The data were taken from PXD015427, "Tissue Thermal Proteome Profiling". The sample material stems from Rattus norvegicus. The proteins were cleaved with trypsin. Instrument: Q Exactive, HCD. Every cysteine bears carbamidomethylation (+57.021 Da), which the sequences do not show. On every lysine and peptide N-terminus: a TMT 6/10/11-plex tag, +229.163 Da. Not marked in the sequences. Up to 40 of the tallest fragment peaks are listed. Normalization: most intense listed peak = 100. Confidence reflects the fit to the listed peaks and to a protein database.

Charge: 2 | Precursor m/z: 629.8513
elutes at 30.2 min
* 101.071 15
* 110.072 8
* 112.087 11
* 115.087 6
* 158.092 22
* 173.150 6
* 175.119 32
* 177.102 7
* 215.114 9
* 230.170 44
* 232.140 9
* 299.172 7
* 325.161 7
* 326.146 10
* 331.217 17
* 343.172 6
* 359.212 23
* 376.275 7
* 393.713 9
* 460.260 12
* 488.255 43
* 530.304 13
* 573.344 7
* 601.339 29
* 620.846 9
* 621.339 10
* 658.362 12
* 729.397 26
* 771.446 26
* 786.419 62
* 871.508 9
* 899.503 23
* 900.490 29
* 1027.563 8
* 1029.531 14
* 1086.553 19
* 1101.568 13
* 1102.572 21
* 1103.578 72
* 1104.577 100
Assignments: 175.119 = y1, 232.140 = y2, 530.304 = y5, 658.362 = y6, 771.446 = y7, 900.490 = y8, 359.212 = b1, 488.255 = b2, 601.339 = b3, 729.397 = b4, 786.419 = b5, 899.503 = b6, 1027.563 = b7, 158.092 = y1-17, 215.114 = y2-17, 343.172 = y3-17, 331.217 = a1, 460.260 = a2, 573.344 = a3, 871.508 = a6, 620.846 = prec-18^2+, 621.339 = prec-17^2+, 299.172 = int. IQG, 101.071 = immonium Q, 112.087 = immonium R-17, 230.170 = whole tag
Assignment: EEIQGLQGR
How sure: confident, 99%
Molecular formula: C50[13C]4H92N15[15N]O18 | Calculated mass: 1257.6880 Da | Precursor error: +0.0 ppm | Matched intensity: 63% | Residues the ladder does not order: none